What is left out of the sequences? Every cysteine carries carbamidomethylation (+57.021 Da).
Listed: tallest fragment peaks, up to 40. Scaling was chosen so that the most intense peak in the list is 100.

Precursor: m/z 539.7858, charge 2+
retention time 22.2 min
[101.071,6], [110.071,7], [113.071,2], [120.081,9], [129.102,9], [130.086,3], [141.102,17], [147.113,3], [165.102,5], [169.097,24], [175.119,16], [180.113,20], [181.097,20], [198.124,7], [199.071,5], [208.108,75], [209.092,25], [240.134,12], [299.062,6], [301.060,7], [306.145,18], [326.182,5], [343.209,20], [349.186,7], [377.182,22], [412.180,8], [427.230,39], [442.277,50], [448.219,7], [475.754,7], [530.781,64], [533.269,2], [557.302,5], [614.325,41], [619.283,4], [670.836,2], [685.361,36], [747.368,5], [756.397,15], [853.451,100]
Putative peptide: QPPAAGDVPAR - 99%
Formula: C46H75N15O15
Precursor error: +0.3 ppm
Share of listed intensity explained: 85%
Protein match: Microtubule associated protein SPM1 (TGRH88_067480, A0A7J6K285)
Neutral mass: 1077.557 Da
Residues the ladder does not order: P9-A10
Identified fragments: a1 (101.071), int PA-CO (141.102), int PA (169.097), y1 (175.119), a2 (198.124), b2-H2O (208.108), b2-NH3 (209.092), int PAA (240.134), b3-NH3 (306.145), y3-NH3 (326.182), y3 (343.209), b4-NH3 (377.182), int PAAGD (412.180), y9(2+) (427.230), y4 (442.277), b5-NH3 (448.219), y10(2+) (475.754), precursor-H2O(2+) (530.781), y5 (557.302), y6 (614.325), b7-H2O (619.283), y7 (685.361), y8 (756.397), y9 (853.451)

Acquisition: Sample source (organism): Toxoplasma gondii RH. Conditions of this sample: strain: RH Δku80 TATi; material: tachyzoites; treatment: biotin; dose: 150 µM; time: 24 h; medium: ED1 medium in human foreskin fibroblasts; extract: streptavidin pulldown. Cleaved with trypsin. The experiment used Q Exactive as its mass spectrometer.